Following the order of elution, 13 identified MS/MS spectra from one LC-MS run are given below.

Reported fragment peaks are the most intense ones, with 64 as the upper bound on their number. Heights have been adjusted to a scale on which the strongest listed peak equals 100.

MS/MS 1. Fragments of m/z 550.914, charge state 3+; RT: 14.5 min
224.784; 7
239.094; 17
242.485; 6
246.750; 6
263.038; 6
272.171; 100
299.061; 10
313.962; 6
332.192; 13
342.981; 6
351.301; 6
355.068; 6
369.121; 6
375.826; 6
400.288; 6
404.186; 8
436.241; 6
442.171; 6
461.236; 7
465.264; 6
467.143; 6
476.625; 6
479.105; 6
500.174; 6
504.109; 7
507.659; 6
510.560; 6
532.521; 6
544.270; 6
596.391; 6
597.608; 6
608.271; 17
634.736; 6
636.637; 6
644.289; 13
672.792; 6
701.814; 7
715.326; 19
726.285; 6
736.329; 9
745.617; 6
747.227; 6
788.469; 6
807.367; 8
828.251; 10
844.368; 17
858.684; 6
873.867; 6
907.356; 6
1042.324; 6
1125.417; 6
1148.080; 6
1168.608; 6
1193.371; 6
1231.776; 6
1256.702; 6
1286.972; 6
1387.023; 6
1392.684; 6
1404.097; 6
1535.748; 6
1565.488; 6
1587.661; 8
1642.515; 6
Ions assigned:
b7	715.326
b8	844.368
y6	608.271
b6	644.289
y4	332.192
y7	736.329
y8	807.367
y8(2+)	404.186
y5	461.236
y6-64	544.270
Interpretation: KEEEAGAEAQM[Oxidation]EGAGK
Probability correct: 90%
Modifications: oxidation on M11
Monoisotopic mass: 1649.7203 Da
Protein: Uncharacterized protein (CHLRE_09g414200v5, A8J4X1)
Organism: Chlamydomonas reinhardtii

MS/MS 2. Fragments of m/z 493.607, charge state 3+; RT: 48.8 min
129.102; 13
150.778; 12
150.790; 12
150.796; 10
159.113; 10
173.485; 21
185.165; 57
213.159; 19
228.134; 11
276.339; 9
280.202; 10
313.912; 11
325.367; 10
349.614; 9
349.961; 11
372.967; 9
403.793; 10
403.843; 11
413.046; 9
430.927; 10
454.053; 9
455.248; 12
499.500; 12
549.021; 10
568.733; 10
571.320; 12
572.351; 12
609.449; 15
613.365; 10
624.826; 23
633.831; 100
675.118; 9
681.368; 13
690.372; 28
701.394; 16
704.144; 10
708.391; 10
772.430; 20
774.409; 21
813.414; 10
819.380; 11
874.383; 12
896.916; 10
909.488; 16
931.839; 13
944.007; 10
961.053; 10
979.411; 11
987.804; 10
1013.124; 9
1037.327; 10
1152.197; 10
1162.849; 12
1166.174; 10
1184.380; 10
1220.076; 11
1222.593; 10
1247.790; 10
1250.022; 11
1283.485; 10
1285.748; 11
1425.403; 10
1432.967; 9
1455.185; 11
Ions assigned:
y13(2+)	633.831
a2	185.165
y14(2+)	690.372
y13-18(2+)	624.826
y8	772.430
b2	213.159
y9	909.488
y7	701.394
y14-18(2+)	681.368
y9(2+)	455.248
y6	572.351
Interpretation: VLGTQAHAEAAAIAR
Probability correct: 90%
Modifications: none
Monoisotopic mass: 1477.8001 Da
Protein: AAA+ ATPase domain-containing protein (CHLRE_17g747247v5, A0A2K3CS49)
Organism: Chlamydomonas reinhardtii

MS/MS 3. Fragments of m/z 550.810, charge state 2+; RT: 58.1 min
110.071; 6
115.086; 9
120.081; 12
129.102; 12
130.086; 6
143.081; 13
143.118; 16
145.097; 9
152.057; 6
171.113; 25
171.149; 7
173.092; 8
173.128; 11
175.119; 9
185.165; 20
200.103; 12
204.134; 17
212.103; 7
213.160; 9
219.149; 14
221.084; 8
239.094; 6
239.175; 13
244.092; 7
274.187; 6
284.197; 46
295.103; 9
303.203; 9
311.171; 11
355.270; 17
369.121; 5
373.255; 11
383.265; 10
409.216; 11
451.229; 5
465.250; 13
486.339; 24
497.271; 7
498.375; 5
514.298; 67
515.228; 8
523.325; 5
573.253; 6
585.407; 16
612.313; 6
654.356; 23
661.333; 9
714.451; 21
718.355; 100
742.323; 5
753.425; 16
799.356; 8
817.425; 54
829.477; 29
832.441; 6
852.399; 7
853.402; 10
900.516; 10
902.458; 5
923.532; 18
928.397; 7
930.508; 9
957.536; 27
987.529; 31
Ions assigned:
y7	718.355
y5	514.298
y8	817.425
b3	284.197
y10	987.529
b2	171.113
y7-64	654.356
internal-LV-28	185.165
y10-64	923.532
y2	204.134
a4	355.270
a2	143.118
y8-64	753.425
y1-18	129.102
internal-PNV	311.171
y8(2+)	409.216
b4	383.265
internal-LV	213.160
y9	930.508
y6	661.333
y3	303.203
y5-17	497.271
internal-PN	212.103
y1-17	130.086
b6-64	523.325
Interpretation: IGLVGM[Oxidation]PNVGK
Probability correct: 99%
Modifications: oxidation on M6
Monoisotopic mass: 1099.6060 Da
Protein: Obg-like ATPase 1 (CHLRE_02g104900v5, A8I495)
Organism: Chlamydomonas reinhardtii

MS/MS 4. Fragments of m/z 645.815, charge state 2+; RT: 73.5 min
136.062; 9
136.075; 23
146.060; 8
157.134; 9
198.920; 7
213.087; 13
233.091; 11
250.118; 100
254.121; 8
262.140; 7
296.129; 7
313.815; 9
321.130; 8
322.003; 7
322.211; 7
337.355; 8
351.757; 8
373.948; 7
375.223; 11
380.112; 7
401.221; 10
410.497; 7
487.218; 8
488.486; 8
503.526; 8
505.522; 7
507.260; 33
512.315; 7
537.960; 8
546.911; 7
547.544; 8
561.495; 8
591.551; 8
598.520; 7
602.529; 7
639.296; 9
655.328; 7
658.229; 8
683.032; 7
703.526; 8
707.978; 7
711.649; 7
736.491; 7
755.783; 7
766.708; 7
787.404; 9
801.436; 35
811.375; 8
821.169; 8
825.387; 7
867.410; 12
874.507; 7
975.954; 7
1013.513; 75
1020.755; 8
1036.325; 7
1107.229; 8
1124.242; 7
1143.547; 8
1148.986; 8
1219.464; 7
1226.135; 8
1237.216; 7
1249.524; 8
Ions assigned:
a2	250.118
y9	1013.513
y7	801.436
y9(2+)	507.260
imm Y	136.075
y3	375.223
y7(2+)	401.221
internal-PDPTEV	639.296
internal-PTEVLD	655.328
y2	262.140
Interpretation: NYPDPTEVLDK
Probability correct: 90%
Modifications: none
Monoisotopic mass: 1289.6139 Da
Protein: isoleucine--tRNA ligase (CHLRE_16g651750v5, A8J9F3)
Organism: Chlamydomonas reinhardtii

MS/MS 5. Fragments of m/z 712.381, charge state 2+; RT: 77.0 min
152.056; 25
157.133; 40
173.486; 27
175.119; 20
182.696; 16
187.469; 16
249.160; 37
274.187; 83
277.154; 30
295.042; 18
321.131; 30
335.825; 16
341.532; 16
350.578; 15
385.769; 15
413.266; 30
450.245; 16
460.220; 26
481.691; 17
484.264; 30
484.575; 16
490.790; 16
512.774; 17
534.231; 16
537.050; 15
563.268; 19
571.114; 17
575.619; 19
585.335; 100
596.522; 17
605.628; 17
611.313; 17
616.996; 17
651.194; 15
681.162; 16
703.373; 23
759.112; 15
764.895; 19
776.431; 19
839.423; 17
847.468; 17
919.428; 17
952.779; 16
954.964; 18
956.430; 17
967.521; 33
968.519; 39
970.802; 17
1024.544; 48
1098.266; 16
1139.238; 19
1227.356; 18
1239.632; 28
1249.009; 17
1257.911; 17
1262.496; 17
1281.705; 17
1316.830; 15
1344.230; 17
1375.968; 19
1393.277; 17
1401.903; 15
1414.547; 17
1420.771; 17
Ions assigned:
y5	585.335
y2	274.187
y10	1024.544
a2	157.133
y9+i	968.519
y9	967.521
y9(2+)	484.264
y13	1239.632
p-18(2+)	703.373
y1	175.119
y10(2+)	512.774
y13-18(2+)	611.313
b10	839.423
Interpretation: ALGGTGPDGLPVDVR
Probability correct: 90%
Modifications: none
Monoisotopic mass: 1422.7467 Da
Protein: Hflx-type G domain-containing protein (CHLRE_16g665650v5, A0A2K3CTV7)
Organism: Chlamydomonas reinhardtii

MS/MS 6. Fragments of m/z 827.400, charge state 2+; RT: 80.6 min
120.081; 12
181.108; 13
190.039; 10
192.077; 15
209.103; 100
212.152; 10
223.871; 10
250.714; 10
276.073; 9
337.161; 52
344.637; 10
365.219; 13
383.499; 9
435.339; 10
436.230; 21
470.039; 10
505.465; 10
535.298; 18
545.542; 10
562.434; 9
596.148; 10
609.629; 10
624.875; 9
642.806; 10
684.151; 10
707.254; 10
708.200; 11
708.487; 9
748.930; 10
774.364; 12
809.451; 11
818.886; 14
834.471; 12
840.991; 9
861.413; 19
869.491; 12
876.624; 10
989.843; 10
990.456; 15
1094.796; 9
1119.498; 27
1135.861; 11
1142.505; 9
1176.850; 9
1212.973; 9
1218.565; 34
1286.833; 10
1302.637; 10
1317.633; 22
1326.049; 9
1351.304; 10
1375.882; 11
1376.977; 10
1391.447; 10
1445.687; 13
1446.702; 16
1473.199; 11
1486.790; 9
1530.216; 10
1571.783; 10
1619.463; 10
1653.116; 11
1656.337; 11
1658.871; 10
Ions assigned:
b2	209.103
b3	337.161
y10	1218.565
y9	1119.498
y11	1317.633
b4	436.230
y7	861.413
b5	535.298
y12+i	1446.702
y8	990.456
p-17(2+)	818.886
y3	365.219
y12	1445.687
a2	181.108
imm F	120.081
b10	1142.505
Interpretation: AHQVVEEGYEFFAK
Probability correct: 99%
Modifications: none
Monoisotopic mass: 1652.7835 Da
Protein: Serine/threonine-protein phosphatase (CHLRE_06g292550v5, Q9XGU3)
Organism: Chlamydomonas reinhardtii

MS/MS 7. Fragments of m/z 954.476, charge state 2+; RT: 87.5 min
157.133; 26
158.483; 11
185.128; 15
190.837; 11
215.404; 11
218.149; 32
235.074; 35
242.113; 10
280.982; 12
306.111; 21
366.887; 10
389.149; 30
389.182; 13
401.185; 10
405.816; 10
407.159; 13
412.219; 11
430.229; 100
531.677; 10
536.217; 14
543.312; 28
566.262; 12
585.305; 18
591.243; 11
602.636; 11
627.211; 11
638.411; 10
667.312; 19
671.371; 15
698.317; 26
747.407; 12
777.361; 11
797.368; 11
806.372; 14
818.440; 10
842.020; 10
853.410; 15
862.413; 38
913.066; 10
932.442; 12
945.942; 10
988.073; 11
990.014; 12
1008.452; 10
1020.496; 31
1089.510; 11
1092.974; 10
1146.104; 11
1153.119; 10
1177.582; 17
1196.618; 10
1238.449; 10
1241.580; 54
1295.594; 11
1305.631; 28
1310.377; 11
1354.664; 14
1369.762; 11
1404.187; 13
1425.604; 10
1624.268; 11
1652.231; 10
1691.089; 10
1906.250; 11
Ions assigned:
y4	430.229
y16(2+)	862.413
y2	218.149
y9	1020.496
y12	1305.631
y5	543.312
a2	157.133
internal-GTM[Oxidation]	306.111
b6-18	585.305
y6	671.371
b2	185.128
y16-18(2+)	853.410
y14(2+)	777.361
y4-18	412.219
Interpretation: AIIGTM[Oxidation]GDIDAYQLPDAK
Probability correct: 90%
Modifications: oxidation on M6
Monoisotopic mass: 1906.9346 Da
Protein: Peptidase M16C associated domain-containing protein (CHLRE_01g020918v5, A0A2K3E651)
Organism: Chlamydomonas reinhardtii

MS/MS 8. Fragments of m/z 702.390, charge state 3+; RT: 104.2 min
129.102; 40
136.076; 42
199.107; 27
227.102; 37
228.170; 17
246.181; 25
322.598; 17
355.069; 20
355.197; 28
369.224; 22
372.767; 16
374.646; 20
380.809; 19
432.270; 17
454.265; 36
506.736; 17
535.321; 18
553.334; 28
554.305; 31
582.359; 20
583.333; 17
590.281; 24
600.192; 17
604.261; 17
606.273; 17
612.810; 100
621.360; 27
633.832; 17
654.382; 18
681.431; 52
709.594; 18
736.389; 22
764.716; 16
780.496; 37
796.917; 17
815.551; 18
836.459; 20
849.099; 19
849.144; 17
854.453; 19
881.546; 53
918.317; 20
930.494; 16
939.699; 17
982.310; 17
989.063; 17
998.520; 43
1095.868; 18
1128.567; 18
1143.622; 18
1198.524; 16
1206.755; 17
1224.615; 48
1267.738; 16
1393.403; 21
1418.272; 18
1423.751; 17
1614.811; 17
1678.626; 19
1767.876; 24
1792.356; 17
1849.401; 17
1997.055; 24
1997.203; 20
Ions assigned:
y10(2+)	612.810
b9	881.546
b7	681.431
y10	1224.615
y8	998.520
imm Y	136.076
y1-18	129.102
b8	780.496
internal-PGSLV	454.265
internal-PGSL	355.197
internal-PGSLVV	553.334
y5	621.360
y2	246.181
y6	736.389
b6	582.359
internal-PEYVD	604.261
b9-18(2+)	432.270
b2	228.170
b17(2+)	930.494
Interpretation: KVPGSLVVTPEYVDFVEVK
Probability correct: 99%
Modifications: none
Monoisotopic mass: 2104.1456 Da
Protein: Oxidation resistance protein 1 (CHLRE_10g439550v5, A0A2K3DAE8)
Organism: Chlamydomonas reinhardtii

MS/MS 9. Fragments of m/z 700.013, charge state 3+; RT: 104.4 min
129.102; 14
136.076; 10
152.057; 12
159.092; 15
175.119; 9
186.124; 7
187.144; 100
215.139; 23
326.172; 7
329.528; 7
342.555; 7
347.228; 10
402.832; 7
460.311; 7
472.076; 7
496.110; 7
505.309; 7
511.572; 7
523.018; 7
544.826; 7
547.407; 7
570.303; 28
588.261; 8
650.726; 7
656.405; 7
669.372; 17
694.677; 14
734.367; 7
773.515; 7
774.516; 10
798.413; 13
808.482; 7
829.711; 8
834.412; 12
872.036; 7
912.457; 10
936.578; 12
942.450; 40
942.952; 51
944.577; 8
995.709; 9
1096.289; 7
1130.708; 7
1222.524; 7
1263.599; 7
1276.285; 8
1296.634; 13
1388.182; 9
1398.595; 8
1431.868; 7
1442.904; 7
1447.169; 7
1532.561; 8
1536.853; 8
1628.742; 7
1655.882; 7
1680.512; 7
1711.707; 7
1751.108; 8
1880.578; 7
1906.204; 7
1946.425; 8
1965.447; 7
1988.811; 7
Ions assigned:
a2	187.144
y16(2+)+i	942.952
y16(2+)	942.450
y4	570.303
b2	215.139
y5	669.372
imm W	159.092
y6	798.413
y10	1296.634
y14(2+)	834.412
y7	912.457
y1	175.119
Interpretation: TITDGGKEPTWNEVFTFR
Probability correct: 90%
Modifications: none
Monoisotopic mass: 2097.0167 Da
Protein: Uncharacterized protein (CHLRE_17g705000v5, A8IPQ9)
Organism: Chlamydomonas reinhardtii

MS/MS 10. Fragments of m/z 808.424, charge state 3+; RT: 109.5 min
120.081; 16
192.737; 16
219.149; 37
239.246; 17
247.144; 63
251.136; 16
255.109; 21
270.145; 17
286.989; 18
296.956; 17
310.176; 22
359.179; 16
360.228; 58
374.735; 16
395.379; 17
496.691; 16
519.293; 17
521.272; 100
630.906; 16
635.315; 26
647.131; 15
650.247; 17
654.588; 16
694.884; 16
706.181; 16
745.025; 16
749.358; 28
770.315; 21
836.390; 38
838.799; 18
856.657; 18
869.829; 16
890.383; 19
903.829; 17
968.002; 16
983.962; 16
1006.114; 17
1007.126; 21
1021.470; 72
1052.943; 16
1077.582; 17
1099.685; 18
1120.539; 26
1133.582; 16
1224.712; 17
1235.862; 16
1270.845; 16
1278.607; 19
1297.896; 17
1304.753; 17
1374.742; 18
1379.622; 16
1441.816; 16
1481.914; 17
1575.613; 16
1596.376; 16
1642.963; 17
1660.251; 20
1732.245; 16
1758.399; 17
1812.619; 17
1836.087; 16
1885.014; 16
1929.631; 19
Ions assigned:
y4	521.272
y9	1021.470
b2	247.144
b3	360.228
y7	836.390
a2	219.149
y6	749.358
y10	1120.539
y5	635.315
y2	310.176
y12	1278.607
imm F	120.081
b15-18	1441.816
Interpretation: FVLVSSLLTNASAVGQSNNPNYK
Probability correct: 90%
Modifications: none
Monoisotopic mass: 2422.2492 Da
Protein: NAD(P)-binding domain-containing protein (CHLRE_11g467755v5, A0A2K3D7X2)
Organism: Chlamydomonas reinhardtii

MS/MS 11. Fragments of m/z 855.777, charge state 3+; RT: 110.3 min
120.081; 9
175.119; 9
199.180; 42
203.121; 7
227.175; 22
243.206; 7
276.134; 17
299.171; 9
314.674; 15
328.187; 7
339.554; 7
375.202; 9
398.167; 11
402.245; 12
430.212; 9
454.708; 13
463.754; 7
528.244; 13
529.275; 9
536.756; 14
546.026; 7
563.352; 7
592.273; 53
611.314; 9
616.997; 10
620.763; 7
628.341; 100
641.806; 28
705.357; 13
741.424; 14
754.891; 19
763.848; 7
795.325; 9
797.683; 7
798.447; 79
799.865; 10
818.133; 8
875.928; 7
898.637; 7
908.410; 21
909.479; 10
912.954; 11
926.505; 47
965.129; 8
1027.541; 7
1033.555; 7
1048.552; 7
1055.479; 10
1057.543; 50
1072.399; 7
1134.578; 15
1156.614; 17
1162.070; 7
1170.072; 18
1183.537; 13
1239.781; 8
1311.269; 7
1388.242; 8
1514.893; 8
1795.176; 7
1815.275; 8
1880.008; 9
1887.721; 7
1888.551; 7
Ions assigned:
y6	628.341
y8	798.447
y10	1057.543
y9	926.505
a2	199.180
b2	227.175
b14(2+)	754.891
y22(2+)	1170.072
y11	1156.614
internal-FQ	276.134
y6(2+)	314.674
b11	1134.578
y7	741.424
b13(2+)	705.357
y4	402.245
b17(2+)	912.954
y9-17	909.479
imm F	120.081
internal-MQGL	430.212
y6-17	611.314
internal-FQV	375.202
internal-QGL	299.171
y1	175.119
y10(2+)	529.275
y9(2+)	463.754
b16-17(2+)	875.928
Interpretation: ILPADSEHSAIFQVMQGLPEGGLR
Probability correct: 90%
Modifications: none
Monoisotopic mass: 2564.3057 Da
Protein: 1-deoxy-D-xylulose-5-phosphate reductoisomerase (CHLRE_12g546050v5, A0A2K3D6J2)
Organism: Chlamydomonas reinhardtii

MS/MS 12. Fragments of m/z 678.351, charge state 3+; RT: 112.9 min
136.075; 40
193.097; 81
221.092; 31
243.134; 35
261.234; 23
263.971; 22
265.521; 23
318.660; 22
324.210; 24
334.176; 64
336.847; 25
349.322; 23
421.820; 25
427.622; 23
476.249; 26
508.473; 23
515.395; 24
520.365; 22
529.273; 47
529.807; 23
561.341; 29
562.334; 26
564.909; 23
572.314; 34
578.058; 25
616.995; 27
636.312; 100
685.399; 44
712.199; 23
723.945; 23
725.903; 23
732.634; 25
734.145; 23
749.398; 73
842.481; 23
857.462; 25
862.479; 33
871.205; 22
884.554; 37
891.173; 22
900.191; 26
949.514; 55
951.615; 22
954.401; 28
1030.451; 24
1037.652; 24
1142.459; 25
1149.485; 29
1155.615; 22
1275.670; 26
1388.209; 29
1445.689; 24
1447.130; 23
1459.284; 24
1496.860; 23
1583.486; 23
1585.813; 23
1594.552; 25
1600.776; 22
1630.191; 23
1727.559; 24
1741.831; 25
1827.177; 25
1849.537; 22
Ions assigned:
y5	636.312
a2	193.097
y6	749.398
b3	334.176
y8	949.514
y6-64	685.399
imm Y	136.075
y5-64	572.314
y7	862.479
b2	221.092
b5	476.249
y5(2+)	318.660
Interpretation: GYLAALSASSYSLISM[Oxidation]VQR
Probability correct: 90%
Modifications: oxidation on M16
Monoisotopic mass: 2032.0299 Da
Protein: Uncharacterized protein (CHLRE_06g294950v5, A0A2K3DQI2)
Organism: Chlamydomonas reinhardtii

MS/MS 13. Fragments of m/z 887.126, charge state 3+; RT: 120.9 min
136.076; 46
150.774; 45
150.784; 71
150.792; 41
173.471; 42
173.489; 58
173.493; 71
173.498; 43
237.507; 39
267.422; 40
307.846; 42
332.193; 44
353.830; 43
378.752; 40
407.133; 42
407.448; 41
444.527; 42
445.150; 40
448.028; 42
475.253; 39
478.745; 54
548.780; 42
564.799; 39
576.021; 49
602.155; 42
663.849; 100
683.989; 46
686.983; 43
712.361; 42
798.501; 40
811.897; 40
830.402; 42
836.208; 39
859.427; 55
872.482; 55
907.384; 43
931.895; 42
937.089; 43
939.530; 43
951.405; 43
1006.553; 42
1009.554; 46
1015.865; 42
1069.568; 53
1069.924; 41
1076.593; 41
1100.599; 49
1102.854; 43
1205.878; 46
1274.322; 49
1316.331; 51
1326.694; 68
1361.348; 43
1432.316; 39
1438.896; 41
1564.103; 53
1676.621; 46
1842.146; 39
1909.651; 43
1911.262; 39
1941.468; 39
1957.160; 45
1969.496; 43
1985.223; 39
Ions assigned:
y12(2+)	663.849
y12	1326.694
b10	859.427
y8	872.482
b12	1069.568
y10	1100.599
imm Y	136.076
y3	332.193
b9	712.361
Interpretation: AAGPSAGTVFPIYTPEEVEAILNANK
Probability correct: 90%
Modifications: none
Monoisotopic mass: 2658.3541 Da
Protein: Uncharacterized protein (CHLRE_12g496700v5, A8JGN2)
Organism: Chlamydomonas reinhardtii

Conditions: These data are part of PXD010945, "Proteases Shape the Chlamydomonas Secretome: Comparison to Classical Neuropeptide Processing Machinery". Sample source (organism): Chlamydomonas reinhardtii. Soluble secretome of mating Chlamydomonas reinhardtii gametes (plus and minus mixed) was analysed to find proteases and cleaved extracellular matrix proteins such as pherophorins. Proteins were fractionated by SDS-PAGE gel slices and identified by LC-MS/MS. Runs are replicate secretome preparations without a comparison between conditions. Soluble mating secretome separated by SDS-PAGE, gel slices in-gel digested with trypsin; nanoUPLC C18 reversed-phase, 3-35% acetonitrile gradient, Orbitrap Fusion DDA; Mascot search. Experimental condition: material: soluble secretome of mating gametes; extract: SDS-PAGE gel slice, tryptic digest. For digestion, trypsin was used. What were the spectra measured on? Orbitrap Fusion.